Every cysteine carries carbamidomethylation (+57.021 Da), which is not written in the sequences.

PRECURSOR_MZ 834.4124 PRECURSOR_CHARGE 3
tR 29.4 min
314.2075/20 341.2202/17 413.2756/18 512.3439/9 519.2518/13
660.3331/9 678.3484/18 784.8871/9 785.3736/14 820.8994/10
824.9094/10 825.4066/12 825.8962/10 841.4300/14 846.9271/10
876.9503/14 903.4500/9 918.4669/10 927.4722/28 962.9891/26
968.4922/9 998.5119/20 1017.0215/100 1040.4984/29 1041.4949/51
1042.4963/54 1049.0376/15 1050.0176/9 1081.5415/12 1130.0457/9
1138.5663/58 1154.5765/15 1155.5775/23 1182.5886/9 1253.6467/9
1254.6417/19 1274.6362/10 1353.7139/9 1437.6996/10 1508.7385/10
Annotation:
m/z 660.3331: y6
m/z 784.8871: y16(2+)
m/z 841.4300: y17(2+)
m/z 876.9503: y18(2+)
m/z 903.4500: y9
m/z 918.4669: y19-18(2+)
m/z 927.4722: y19(2+)
m/z 962.9891: y20(2+)
m/z 998.5119: y21(2+)
m/z 1049.0376: y22(2+)
m/z 1182.5886: y12
First choice: EFQTAATALESAVAAHAATPDATTR [90%]
Modified residues: none
Elemental formula: C106H169N31O39
Monoisotopic mass: 2500.2194 Da
Precursor error: -1.6 ppm
Cleavages seen: 10 of 24
Protein: Imelysin-like domain-containing protein (MXAN_5025, Q1D2E3)
Order taken from the database: E1-Q3, E10-V13, A14-H16, A17-T19, P20-R25
Likely co-fragmented peptide: IINEPTAAALAYGLDKVQDGGTER (3+, m/z 834.77): b3 341.2202, y5 519.2518, y12 1274.6362, y13 1437.6996, y14 1508.7385

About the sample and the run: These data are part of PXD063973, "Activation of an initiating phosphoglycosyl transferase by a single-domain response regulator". The sample derives from Myxococcus xanthus DK 1622. Experimental condition: strain: DK1622 background; material: cells. Protein cleavage by trypsin. Spectra were acquired by HCD fragmentation; the instrument was Orbitrap Exploris 480.